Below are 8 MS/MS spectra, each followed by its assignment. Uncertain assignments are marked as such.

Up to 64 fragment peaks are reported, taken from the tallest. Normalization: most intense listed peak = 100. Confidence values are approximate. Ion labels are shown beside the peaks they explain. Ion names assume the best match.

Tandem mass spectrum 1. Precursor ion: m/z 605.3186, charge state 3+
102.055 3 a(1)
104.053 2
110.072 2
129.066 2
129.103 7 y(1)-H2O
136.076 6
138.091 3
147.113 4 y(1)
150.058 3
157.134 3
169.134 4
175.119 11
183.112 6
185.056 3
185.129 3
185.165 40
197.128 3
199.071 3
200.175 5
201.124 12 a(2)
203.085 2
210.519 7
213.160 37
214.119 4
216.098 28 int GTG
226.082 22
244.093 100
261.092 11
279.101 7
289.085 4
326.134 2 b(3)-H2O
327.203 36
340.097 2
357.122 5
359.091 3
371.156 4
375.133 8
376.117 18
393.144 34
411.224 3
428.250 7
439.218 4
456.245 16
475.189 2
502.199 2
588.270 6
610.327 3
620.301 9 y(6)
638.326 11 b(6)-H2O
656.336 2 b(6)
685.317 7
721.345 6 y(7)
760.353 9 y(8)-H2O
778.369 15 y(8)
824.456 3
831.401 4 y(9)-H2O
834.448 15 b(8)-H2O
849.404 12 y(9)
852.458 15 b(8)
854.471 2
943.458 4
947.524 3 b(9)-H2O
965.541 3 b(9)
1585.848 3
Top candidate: EVN[+0.9840]GRVPVIAGTGSNNTK [fairly high, 85%]
Mass error: +0.5 ppm; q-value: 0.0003

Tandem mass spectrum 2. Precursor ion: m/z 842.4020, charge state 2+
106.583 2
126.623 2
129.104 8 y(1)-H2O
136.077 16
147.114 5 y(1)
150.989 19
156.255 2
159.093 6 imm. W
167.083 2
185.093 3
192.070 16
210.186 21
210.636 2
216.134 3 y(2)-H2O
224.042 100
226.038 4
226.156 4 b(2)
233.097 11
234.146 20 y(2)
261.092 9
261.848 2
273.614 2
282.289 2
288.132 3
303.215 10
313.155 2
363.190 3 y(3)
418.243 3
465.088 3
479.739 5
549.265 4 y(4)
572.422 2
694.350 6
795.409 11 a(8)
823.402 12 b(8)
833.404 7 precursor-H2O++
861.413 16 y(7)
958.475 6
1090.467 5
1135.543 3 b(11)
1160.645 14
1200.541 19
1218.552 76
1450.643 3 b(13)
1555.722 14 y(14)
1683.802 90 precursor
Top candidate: KPQEN[-17.0265]GSVPTNWESK [low, 55%]; KPQ[-17.0265]ENGSVPTNWESK [very low, 20%]
These differ only in where the modification sits.

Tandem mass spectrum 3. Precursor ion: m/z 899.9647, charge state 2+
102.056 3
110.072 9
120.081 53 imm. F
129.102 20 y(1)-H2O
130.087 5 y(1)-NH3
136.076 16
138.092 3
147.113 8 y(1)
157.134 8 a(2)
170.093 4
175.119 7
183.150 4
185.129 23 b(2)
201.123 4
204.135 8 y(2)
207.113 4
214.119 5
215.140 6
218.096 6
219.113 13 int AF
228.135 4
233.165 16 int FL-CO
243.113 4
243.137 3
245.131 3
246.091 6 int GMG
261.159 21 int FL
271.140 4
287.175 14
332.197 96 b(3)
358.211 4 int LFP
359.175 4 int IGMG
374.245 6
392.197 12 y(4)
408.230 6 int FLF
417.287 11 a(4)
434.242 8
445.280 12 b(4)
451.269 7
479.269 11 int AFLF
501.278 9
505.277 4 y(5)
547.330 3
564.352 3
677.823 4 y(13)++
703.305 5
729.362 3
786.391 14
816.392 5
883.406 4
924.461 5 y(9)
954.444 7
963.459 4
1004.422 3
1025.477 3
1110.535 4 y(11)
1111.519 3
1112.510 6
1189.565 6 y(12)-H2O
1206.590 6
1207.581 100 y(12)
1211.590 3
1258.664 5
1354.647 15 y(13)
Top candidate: IAFLFPGQ[+0.9840]GSQFIGMGK [fairly high, 95%]
Mass error: +1.4 ppm; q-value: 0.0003

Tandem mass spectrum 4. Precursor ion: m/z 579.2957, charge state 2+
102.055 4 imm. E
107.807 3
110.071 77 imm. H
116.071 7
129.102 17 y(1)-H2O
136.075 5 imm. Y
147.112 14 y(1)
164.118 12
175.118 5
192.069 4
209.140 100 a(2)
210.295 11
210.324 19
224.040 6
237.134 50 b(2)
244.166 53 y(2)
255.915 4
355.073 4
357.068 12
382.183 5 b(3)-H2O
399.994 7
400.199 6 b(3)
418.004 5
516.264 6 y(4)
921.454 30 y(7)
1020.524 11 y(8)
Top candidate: HVYLEE[+14.0157]EPK [low, 45%]; HVYLEEE[+14.0157]PK [low, 40%]
These differ only in where the modification sits.

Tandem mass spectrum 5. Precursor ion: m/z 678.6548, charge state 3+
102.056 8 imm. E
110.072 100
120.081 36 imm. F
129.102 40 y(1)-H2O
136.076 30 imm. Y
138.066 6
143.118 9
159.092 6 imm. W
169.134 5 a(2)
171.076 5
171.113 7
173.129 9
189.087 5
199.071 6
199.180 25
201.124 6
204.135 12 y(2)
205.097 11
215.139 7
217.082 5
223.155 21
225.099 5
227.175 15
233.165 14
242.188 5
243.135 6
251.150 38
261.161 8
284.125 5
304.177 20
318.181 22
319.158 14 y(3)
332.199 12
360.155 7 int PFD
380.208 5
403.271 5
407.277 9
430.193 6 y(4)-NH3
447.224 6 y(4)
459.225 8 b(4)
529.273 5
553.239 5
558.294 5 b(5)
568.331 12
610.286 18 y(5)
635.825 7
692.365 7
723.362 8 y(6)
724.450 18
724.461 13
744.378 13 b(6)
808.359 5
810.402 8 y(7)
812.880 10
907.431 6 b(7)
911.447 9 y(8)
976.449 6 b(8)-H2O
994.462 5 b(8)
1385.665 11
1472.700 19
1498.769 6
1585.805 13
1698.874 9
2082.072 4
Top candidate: VPFDVWYSETSLYQN[+0.9840]GK [fairly high, 95%]
Mass error: +0.4 ppm

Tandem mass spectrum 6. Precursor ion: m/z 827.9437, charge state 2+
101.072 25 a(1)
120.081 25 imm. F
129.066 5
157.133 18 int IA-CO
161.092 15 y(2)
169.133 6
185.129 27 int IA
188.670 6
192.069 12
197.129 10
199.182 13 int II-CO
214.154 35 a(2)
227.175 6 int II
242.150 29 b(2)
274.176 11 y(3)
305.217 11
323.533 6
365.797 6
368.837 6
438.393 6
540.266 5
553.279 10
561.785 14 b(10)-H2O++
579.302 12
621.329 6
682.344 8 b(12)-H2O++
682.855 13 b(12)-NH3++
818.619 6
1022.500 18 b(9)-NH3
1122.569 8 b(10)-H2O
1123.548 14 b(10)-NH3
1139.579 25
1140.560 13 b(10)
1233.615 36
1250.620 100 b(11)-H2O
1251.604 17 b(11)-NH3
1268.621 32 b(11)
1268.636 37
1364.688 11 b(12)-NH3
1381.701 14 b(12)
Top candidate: QIFDIHGLDTQIIAA [fairly high, 85%]
Mass error: +0.1 ppm; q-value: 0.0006

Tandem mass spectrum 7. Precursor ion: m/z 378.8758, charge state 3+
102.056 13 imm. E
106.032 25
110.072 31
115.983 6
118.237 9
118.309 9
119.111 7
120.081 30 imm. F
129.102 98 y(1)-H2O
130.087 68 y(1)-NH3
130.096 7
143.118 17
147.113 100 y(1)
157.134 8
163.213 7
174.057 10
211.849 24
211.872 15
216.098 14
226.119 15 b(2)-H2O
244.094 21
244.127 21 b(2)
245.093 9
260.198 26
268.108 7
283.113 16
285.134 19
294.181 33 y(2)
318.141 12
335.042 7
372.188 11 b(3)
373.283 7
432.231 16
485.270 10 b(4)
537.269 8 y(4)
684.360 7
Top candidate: KN[+0.9840]QLINEFK [medium, 75%]; KNQ[+0.9840]LINEFK [very low, 25%]
These differ only in where the modification sits.

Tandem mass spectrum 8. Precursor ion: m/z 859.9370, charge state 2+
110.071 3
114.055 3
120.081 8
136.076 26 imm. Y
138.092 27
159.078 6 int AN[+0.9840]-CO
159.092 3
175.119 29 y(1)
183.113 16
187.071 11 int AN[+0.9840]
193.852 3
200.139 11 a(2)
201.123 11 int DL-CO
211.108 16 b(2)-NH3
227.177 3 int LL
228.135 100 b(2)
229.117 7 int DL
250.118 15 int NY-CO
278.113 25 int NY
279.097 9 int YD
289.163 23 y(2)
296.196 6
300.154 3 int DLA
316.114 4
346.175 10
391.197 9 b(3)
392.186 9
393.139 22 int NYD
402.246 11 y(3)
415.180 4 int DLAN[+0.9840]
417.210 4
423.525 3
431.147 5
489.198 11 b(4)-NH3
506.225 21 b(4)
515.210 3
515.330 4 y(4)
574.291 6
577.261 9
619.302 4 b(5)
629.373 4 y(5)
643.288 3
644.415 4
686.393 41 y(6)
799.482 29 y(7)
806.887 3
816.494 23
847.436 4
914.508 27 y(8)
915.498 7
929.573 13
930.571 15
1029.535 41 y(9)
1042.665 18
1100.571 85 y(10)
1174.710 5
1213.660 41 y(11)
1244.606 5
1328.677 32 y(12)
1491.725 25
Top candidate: INYDLAN[+0.9840]DLGNLLNR [high, 99%]
Mass error: -2.4 ppm; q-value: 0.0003

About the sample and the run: Species: Bacillus subtilis subsp. subtilis str. 168. Digest: trypsin. What were the spectra measured on? Q Exactive.